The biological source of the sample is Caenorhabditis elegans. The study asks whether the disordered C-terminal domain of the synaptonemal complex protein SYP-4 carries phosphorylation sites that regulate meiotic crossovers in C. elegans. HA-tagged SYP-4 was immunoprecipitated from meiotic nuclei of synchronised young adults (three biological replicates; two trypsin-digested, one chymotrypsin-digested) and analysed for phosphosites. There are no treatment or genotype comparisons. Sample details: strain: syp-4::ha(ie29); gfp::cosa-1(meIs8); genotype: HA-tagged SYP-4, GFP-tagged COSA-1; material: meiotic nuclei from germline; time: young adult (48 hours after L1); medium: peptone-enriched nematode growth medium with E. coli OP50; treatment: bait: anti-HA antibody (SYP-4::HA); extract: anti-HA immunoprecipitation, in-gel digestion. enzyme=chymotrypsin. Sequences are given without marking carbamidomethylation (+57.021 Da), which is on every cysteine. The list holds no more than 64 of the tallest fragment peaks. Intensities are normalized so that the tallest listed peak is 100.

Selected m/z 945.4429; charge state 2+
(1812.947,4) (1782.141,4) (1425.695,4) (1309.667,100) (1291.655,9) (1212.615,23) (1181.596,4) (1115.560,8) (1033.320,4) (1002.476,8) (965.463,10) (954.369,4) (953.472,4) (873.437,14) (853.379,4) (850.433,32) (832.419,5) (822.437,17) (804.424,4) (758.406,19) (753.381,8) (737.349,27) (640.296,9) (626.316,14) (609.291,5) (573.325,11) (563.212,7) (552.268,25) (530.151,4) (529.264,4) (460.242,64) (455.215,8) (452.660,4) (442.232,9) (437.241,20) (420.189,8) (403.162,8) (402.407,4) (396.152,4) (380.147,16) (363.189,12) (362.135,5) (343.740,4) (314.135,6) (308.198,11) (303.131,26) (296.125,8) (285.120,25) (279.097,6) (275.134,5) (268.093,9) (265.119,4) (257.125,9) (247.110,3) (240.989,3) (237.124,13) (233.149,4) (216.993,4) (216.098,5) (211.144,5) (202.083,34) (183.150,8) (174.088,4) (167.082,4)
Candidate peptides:
1) SNTYDPPLEDGQLPSEK, confident, 99%
Modified residues: none | Chemical formula: C81H124N20O32 | Monoisotopic mass: 1888.8691 Da
Peak assignments:
(1812.947,4) [unassigned] (1782.141,4) [unassigned] (1425.695,4) [unassigned] (1309.667,100) [y12] (1291.655,9) [y12-H2O] (1212.615,23) [y11] (1181.596,4) [unassigned] (1115.560,8) [y10] (1033.320,4) [unassigned] (1002.476,8) [y9] (965.463,10) [unassigned] (954.369,4) [unassigned] (953.472,4) [unassigned] (873.437,14) [y8] (853.379,4) [unassigned] (850.433,32) [unassigned] (832.419,5) [unassigned] (822.437,17) [unassigned] (804.424,4) [unassigned] (758.406,19) [y7] (753.381,8) [unassigned] (737.349,27) [unassigned] (640.296,9) [PLEDGQ internal] (626.316,14) [unassigned] (609.291,5) [PPLEDG internal] (573.325,11) [y5] (563.212,7) [b5-H2O] (552.268,25) [PPLED internal] (530.151,4) [unassigned] (529.264,4) [unassigned] (460.242,64) [y4] (455.215,8) [PLED internal] (452.660,4) [unassigned] (442.232,9) [y4-H2O] (437.241,20) [PPLE internal] (420.189,8) [unassigned] (403.162,8) [unassigned] (402.407,4) [unassigned] (396.152,4) [unassigned] (380.147,16) [TYD internal] (363.189,12) [y3] (362.135,5) [TYD-H2O internal] (343.740,4) [unassigned] (314.135,6) [PSE internal] (308.198,11) [PPL internal] (303.131,26) [b3] (296.125,8) [PSE-H2O internal] (285.120,25) [b3-H2O] (279.097,6) [YD internal] (275.134,5) [a3] (268.093,9) [unassigned] (265.119,4) [TY internal] (257.125,9) [unassigned] (247.110,3) [TY-H2O internal] (240.989,3) [unassigned] (237.124,13) [TY-CO internal] (233.149,4) [unassigned] (216.993,4) [unassigned] (216.098,5) [NT internal] (211.144,5) [PL internal] (202.083,34) [b2] (183.150,8) [PL-CO internal] (174.088,4) [a2] (167.082,4) [unassigned]